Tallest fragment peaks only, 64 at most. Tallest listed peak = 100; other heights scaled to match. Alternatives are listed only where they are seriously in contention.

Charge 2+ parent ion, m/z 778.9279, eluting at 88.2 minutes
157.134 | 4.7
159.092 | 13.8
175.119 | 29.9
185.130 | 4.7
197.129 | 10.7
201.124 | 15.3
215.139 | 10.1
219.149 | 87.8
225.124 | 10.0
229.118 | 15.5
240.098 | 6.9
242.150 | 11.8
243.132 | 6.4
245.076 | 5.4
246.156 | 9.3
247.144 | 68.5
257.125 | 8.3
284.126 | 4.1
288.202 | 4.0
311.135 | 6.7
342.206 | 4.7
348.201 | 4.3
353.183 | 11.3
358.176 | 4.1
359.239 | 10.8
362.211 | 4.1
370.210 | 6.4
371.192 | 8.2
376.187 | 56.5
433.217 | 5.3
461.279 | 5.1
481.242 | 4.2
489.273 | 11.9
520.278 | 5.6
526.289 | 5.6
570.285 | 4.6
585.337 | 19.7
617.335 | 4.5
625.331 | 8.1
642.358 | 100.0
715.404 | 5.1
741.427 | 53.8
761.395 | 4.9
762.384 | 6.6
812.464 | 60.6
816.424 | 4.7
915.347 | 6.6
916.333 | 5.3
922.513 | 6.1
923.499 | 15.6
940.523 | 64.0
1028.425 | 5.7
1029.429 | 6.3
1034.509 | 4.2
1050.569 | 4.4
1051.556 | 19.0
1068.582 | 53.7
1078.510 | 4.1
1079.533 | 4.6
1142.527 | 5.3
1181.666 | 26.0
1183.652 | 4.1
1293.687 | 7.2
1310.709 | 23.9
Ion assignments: 175.119 (y1); 246.156 (y2); 359.239 (y3); 585.337 (y5); 642.358 (y6); 741.427 (y7); 812.464 (y8); 940.523 (y9); 1068.582 (y10); 1181.666 (y11); 1310.709 (y12); 247.144 (b2); 376.187 (b3); 489.273 (b4); 617.335 (b5); 816.424 (b7); 625.331 (y6-17); 362.211 (y7-18^2); 922.513 (y9-18); 923.499 (y9-17); 1050.569 (y10-18); 358.176 (b3-18); 1051.556 (b10-18); 1293.687 (b12-18); 219.149 (a2); 461.279 (a4); 157.134 (LA-28 internal); 185.130 (LA internal); 201.124 (VE-28 internal); 215.139 (EL-28 internal); 225.124 (EL-18 internal); 229.118 (VE internal); 242.150 (LQ internal); 243.132 (EL internal); 257.125 (QQ internal); 284.126 (GPE internal); 353.183 (ELQ-18 internal); 370.210 (LQQ internal); 371.192 (ELQ internal)
Likeliest peptide: FVELQQAVGPELAR - very high, 99%
Mods: none
Monoisotopic mass: 1555.8358 Da
Backbone bonds with an ion: 11 of 13
Taxon: Bombyx mori
Precursor neutral mass: 1555.841 Da

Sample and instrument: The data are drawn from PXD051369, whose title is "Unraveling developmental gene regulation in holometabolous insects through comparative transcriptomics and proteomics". The analysed material came from Bombyx mori. Experimental condition: material: whole animal; time: egg, freshly laid (white); stage: egg. The proteins underwent trypsin digestion. Peptides were fragmented with HCD and the spectra were recorded on Orbitrap Exploris 480.